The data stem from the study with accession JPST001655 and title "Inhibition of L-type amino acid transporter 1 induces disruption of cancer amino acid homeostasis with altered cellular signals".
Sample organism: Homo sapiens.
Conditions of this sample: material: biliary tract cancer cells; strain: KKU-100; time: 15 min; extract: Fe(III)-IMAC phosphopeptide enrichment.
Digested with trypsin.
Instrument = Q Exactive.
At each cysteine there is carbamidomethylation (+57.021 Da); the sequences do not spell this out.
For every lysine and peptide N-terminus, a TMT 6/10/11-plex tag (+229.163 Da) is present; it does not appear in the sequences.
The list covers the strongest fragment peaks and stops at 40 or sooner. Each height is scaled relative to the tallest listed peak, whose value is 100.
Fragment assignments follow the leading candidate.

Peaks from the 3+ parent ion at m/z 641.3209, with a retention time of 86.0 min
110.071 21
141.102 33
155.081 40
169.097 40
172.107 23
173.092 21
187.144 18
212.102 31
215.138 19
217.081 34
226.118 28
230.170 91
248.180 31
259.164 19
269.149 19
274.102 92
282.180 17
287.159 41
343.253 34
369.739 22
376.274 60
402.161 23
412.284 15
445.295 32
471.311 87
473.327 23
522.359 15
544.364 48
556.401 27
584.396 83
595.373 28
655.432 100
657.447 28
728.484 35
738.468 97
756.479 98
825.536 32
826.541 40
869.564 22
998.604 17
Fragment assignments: 343.25 [b1] | 471.31 [b2] | 584.40 [b3] | 655.43 [b4] | 756.48 [b5] | 869.56 [b6] | 998.60 [b7] | 217.08 [y2-H3PO4] | 274.10 [y3-H3PO4] | 402.16 [y5-H3PO4] | 738.47 [b5-H2O] | 556.40 [a3] | 728.48 [a5] | 155.08 [internal-GP] | 173.09 [internal-AT] | 187.14 [internal-TL-CO] | 212.10 [internal-GPG] | 215.14 [internal-TL] | 226.12 [internal-AGP] | 230.17 [intact tag]
Possible sequences:
  LQLATLEAGPGAAGAGS[+79.9663]E (very high, 99%)
Chemical formula: C76[13C]4H134N20[15N]O31P; Theoretical neutral mass: 1920.9397 Da; Precursor error: +0.6 ppm; Matched intensity: 63%; Cleavages seen: 7 of 17; Organism: Homo sapiens; Order not fixed by the main ion series: A8-E18